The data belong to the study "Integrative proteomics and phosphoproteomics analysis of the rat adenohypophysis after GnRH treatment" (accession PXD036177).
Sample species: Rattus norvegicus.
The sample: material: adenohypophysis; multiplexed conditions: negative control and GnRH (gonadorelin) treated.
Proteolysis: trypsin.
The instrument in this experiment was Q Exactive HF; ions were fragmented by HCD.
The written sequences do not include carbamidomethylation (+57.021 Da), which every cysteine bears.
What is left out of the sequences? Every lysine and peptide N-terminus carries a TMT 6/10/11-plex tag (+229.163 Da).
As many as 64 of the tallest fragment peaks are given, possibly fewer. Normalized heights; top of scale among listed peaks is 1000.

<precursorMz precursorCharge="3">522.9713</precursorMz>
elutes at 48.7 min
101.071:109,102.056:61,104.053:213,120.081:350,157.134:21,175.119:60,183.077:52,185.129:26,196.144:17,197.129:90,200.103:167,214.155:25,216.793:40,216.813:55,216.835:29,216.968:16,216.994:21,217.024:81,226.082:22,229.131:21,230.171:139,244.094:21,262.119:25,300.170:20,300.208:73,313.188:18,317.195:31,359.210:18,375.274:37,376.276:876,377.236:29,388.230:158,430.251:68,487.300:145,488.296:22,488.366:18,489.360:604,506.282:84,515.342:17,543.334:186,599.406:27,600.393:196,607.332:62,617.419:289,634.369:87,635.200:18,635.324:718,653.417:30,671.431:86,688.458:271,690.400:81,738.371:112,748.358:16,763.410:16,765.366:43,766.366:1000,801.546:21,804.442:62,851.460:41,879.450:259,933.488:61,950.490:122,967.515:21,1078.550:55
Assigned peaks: 101.071 [Q immonium] | 102.056 [E immonium] | 104.053 [M immonium] | 120.081 [F immonium] | 157.134 [int IA-CO] | 185.129 [int IA] | 200.103 [int AQ] | 230.171 [intact tag] | 313.188 [int IAQ] | 376.276 [y1] | 377.236 [b1] | 489.360 [y2] | 506.282 [b2] | 599.406 [y3-H2O] | 600.393 [y3-NH3] | 607.332 [a3] | 617.419 [y3] | 635.324 [b3] | 671.431 [y4-NH3] | 688.458 [y4] | 738.371 [a4] | 748.358 [b4-H2O] | 766.366 [b4] | 801.546 [y5] | 851.460 [a5] | 879.450 [b5] | 950.490 [b6] | 1078.550 [b7]
Putative IDs:
1. FEEMIAQIK - 0.99
Calculated mass: 1565.8893 Da
Error: +1.8 ppm
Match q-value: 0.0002
Organism: Rattus norvegicus
Neutral mass: 1565.892 Da